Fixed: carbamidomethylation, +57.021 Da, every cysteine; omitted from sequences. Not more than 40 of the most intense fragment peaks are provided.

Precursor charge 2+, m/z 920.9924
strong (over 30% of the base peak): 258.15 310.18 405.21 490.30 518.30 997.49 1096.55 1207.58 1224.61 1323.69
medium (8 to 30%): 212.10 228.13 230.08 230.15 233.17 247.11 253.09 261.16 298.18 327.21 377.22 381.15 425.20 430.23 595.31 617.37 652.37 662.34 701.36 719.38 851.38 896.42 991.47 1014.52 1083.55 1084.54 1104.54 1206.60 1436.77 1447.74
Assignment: SGIFIVQVTEDKVDYK
How sure: 99%
Bonds covered: 10 of 15
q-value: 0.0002
Precursor neutral mass: 1839.970 Da
Peak annotations:
- 228.13: int VQ
- 230.15: a3
- 233.17: int IF-28
- 258.15: b3
- 261.16: int IF
- 310.18: y2
- 377.22: a4
- 405.21: b4
- 425.20: y3
- 490.30: a5
- 518.30: b5
- 617.37: b6
- 652.37: y5
- 662.34: y11^2
- 896.42: y7
- 997.49: y8
- 1096.55: y9
- 1206.60: y10-18
- 1207.58: y10-17
- 1224.61: y10
- 1323.69: y11
- 1436.77: y12

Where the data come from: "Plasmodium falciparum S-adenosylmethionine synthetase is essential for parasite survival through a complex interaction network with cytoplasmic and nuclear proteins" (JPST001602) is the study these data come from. The sample was digested using trypsin. Fragmented by HCD.